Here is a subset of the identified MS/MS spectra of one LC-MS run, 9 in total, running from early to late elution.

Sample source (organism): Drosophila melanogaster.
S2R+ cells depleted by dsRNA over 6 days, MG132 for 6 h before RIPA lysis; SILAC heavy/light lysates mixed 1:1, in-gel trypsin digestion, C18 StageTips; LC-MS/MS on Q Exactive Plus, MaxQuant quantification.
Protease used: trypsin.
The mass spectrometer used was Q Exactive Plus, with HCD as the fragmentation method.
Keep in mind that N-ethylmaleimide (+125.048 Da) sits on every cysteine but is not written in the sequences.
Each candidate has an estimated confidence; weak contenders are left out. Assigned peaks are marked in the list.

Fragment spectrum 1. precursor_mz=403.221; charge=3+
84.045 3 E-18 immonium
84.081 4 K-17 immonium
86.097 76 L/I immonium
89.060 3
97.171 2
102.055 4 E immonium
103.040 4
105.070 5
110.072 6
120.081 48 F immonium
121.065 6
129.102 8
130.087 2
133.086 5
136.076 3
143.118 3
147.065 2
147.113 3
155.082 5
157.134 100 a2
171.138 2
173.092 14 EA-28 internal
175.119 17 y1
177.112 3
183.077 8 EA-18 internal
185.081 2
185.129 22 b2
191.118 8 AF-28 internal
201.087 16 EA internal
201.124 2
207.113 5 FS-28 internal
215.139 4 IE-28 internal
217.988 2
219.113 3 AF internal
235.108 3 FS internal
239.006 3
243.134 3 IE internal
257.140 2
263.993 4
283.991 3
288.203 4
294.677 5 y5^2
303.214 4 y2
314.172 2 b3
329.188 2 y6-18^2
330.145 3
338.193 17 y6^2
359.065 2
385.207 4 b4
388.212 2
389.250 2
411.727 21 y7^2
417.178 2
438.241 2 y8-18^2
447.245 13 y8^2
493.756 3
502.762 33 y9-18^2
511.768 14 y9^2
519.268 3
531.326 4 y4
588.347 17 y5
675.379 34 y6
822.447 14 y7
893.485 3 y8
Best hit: AIEAFSGEVKR isolated at M+1
Confidence: 99%
Calculated mass: 1205.6404 Da
Measured neutral mass: 1206.641 Da (M+1 peak)
Stretches of unproven order: A1-I2, E8-V9

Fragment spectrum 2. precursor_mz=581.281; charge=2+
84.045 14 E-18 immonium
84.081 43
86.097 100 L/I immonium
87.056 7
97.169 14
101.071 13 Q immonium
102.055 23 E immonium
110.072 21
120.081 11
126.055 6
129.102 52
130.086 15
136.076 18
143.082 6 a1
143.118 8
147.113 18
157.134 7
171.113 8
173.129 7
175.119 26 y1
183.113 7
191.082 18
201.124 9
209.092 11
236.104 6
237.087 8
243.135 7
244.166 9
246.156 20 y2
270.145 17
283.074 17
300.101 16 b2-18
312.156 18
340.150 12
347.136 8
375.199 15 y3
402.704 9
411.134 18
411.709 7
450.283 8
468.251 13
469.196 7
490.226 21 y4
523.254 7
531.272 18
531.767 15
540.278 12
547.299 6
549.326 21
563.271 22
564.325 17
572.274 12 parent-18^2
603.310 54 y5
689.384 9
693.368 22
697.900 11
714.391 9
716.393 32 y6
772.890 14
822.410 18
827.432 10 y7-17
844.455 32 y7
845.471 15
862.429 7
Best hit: [Acetyl]-QM[Oxidation]QILDEAR
Confidence: 90%
Calculated mass: 1160.5496 Da
Measured neutral mass: 1160.547 Da
Stretches of unproven order: Q1-M2

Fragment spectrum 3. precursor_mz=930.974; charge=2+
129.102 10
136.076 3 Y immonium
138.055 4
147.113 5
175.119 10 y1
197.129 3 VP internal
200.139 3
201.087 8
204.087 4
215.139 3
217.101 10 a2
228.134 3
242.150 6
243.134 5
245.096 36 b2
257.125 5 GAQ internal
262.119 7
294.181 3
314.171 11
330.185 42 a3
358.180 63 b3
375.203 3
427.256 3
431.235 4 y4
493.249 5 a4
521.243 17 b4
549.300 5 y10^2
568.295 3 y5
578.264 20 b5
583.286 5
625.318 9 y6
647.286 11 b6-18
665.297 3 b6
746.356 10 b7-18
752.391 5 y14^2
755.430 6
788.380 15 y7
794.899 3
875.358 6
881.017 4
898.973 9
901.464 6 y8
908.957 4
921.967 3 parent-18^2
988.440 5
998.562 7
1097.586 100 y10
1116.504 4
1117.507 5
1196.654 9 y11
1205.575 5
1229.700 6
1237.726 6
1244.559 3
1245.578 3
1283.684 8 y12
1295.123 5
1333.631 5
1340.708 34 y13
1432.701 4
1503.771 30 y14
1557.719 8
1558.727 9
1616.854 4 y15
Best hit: [Acetyl]-MALYGSVPVIYGHGAQR
Confidence: 85%
Calculated mass: 1859.9352 Da
Measured neutral mass: 1859.933 Da
Stretches of unproven order: M1-A2, P8-V9, G14-Q16

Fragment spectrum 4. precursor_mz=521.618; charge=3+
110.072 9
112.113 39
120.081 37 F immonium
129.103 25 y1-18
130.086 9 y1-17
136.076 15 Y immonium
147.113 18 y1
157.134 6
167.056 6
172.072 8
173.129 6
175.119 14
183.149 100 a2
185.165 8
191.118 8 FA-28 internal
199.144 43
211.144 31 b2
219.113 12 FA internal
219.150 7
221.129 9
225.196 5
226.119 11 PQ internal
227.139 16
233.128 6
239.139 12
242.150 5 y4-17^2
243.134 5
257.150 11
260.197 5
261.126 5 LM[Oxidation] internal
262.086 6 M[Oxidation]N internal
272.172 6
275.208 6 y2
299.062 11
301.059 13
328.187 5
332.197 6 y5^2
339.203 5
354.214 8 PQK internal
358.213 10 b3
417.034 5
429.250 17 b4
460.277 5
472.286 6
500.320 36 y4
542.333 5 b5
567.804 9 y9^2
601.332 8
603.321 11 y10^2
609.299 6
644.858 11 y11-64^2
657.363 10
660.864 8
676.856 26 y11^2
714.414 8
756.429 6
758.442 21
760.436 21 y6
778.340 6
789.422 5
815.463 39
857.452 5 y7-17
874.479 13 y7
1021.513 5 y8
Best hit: [Delta:H(2)C(2)]-ALFALM[Oxidation]NPYPQKK
Confidence: 85%
Calculated mass: 1561.8327 Da
Measured neutral mass: 1561.832 Da
Stretches of unproven order: A1-L2, P10-Q11

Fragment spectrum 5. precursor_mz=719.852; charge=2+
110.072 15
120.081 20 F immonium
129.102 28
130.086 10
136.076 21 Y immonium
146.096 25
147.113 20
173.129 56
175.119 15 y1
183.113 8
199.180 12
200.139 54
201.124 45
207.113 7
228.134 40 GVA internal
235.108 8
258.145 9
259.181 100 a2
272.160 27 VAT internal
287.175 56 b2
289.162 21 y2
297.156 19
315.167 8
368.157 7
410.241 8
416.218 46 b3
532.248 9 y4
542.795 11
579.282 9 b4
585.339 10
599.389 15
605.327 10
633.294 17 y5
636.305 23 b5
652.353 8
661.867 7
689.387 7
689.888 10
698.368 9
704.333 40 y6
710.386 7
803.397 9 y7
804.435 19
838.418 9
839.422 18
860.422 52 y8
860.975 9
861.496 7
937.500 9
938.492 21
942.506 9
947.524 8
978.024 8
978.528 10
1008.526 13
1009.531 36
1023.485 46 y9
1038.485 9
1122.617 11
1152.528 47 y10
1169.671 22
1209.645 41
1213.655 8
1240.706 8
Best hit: [Delta:H(2)C(2)]-LFEYGVATQDNR
Confidence: 85%
Calculated mass: 1437.6888 Da
Measured neutral mass: 1437.689 Da
Stretches of unproven order: L1-F2, Q9-D10

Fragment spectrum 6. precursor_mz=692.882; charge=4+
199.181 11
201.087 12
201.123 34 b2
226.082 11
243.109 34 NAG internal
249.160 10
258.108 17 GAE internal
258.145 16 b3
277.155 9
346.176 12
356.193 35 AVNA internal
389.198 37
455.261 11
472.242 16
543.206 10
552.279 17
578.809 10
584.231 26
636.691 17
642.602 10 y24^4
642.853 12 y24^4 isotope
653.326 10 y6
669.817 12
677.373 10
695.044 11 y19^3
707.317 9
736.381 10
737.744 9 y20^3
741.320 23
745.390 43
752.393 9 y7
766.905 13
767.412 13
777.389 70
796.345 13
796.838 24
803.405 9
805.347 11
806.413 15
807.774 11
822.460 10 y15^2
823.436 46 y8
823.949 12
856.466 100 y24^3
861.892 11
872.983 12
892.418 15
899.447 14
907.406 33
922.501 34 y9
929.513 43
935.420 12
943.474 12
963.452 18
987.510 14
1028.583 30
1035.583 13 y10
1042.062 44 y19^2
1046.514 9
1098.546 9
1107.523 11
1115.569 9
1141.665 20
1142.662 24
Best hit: SLGAEVKPNIDKEITHLVAVNAGTYK isolated at M+1
Confidence: 90%
Calculated mass: 2766.4916 Da
Measured neutral mass: 2767.499 Da (M+1 peak)
Stretches of unproven order: S1-L2, A4-V6, P8-D11, K12-H16, N21-K26

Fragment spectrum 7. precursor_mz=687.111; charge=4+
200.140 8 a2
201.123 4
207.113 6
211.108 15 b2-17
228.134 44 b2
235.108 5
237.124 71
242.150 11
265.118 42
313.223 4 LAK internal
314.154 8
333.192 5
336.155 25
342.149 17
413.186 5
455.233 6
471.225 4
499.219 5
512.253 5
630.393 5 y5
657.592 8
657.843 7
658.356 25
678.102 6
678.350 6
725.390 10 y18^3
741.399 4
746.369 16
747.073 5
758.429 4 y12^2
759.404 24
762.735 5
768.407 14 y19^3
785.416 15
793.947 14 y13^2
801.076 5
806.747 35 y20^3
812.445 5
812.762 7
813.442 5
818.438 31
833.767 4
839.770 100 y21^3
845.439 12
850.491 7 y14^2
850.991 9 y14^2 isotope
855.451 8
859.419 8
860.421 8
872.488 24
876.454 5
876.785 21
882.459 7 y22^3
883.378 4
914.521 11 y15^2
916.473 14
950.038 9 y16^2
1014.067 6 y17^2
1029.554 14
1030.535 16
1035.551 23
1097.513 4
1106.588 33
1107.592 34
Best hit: VQVDEM[Oxidation]QAQLAKREEELTQTLLR isolated at M+1
Confidence: 99%
Calculated mass: 2743.4174 Da
Measured neutral mass: 2744.415 Da (M+1 peak)
Stretches of unproven order: K12-T18, Q19-R23

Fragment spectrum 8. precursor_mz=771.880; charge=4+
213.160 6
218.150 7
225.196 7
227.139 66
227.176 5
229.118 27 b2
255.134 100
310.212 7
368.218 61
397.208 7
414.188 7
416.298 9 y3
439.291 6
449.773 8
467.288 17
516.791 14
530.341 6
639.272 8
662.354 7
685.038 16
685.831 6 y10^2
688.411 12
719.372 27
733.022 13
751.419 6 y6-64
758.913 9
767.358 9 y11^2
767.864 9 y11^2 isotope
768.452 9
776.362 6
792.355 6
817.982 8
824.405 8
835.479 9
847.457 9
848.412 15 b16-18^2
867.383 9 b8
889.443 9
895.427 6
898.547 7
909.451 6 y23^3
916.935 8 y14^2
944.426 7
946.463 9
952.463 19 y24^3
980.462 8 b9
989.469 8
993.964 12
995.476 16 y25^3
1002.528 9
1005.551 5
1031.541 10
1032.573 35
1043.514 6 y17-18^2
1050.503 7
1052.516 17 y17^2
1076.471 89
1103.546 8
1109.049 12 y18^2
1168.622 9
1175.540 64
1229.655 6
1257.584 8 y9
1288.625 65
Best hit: VEESGEHVILGTGELYLDCVM[Oxidation]HDLRK isolated at M+1
Confidence: 90%
Calculated mass: 3082.4740 Da
Measured neutral mass: 3083.491 Da (M+1 peak)
Stretches of unproven order: S4-V8, L10-T12, G13-L15, D18-D23, L24-K26

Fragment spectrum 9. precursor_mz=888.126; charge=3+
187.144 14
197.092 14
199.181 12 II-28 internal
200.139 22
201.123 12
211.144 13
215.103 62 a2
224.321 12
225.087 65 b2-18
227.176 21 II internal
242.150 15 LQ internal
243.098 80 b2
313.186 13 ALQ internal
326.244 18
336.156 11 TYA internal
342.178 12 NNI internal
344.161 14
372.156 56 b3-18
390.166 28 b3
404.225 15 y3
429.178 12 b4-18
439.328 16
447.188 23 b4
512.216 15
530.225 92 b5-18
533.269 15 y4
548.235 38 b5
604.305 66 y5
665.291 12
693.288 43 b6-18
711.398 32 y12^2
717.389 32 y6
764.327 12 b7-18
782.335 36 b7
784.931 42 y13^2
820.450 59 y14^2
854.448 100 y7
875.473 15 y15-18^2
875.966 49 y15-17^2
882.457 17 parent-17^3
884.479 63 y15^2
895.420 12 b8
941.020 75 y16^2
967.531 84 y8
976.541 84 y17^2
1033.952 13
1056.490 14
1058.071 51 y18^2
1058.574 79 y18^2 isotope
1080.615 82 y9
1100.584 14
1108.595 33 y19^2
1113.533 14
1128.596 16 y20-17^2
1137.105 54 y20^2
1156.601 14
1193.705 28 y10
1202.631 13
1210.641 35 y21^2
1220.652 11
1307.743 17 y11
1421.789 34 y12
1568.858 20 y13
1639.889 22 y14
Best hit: [Delta:H(2)C(2)]-ESFGTYALQAFNNIIIHIAEQTR
Confidence: 90%
Calculated mass: 2661.3551 Da
Measured neutral mass: 2661.356 Da
Stretches of unproven order: E1-S2, Q21-R23